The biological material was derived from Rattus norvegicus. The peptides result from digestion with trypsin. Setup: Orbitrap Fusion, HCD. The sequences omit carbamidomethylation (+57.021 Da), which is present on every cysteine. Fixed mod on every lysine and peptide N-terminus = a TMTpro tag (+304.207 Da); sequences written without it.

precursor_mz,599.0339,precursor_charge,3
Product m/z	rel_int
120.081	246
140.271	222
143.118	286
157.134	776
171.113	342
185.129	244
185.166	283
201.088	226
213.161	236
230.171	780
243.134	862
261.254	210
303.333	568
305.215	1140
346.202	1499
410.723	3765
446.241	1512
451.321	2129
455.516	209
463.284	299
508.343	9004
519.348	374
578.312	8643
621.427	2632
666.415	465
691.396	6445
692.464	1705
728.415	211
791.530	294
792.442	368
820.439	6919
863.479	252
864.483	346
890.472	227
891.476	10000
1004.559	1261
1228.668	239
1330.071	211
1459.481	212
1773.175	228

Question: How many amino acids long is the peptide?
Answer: 12 residues in total.

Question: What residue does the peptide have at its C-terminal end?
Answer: K, lysine.

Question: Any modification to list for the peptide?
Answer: Nope.

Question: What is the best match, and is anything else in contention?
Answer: GTDLEALVAIGK
Est. probability: 99%
Competing matches: none

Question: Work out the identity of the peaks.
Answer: 143.118 = internal-VA-CO | 157.134 = internal-AL-CO | 171.113 = internal-VA | 185.129 = internal-AL | 185.166 = internal-LV-CO | 201.088 = internal-EA | 213.161 = internal-LV | 243.134 = internal-LE | 305.215 = intact tag | 451.321 = y1+ | 463.284 = b2+ | 508.343 = y2+ | 578.312 = b3+ | 621.427 = y3+ | 691.396 = b4+ | 692.464 = y4+ | 791.530 = y5+ | 792.442 = a5+ | 820.439 = b5+ | 863.479 = a6+ | 891.476 = b6+ | 1004.559 = b7+

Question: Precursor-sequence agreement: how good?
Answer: Computed m/z 599.0322, giving +2.8 ppm error.

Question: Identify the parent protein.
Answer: NBAS subunit of NRZ tethering complex (Nbas, F1M0U5), residues 643 to 654.

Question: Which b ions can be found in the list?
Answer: b2, b3, b4, b5, b6 and b7.

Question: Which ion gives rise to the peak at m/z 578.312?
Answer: Identity of m/z 578.312: b3+ - the first 3 residues (GTD), charge 1+.